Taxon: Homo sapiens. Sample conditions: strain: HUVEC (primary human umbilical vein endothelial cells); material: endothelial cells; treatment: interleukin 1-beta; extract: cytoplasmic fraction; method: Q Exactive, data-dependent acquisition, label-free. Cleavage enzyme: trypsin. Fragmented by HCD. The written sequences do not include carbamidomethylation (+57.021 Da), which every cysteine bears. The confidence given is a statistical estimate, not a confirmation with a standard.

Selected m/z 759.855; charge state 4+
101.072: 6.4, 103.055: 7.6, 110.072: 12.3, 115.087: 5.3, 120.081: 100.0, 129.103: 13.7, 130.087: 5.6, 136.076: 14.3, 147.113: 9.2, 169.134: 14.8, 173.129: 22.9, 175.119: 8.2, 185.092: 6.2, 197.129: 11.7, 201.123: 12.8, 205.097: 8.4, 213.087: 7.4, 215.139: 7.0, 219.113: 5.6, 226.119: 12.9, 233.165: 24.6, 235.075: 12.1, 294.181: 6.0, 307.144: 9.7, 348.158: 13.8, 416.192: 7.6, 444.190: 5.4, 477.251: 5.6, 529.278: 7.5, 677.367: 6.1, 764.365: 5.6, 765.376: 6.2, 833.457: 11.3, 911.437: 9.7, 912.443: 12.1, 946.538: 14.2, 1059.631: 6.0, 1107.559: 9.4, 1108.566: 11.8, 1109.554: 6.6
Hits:
  FIPDPQGSNMM[+15.9949]FAFFAQHFTHQFFK: 0.30
  FIPDPQGSNM[+15.9949]MFAFFAQHFTHQFFK: 0.30
The fragments leave the site open.
Neutral mass: 3035.391 Da
Assignments for the first candidate: 147.113 y1, 294.181 y2, 129.103 y1-H2O, 130.087 y1-NH3, 233.165 a2, 101.072 imm(Q), 110.072 imm(H), 120.081 imm(F)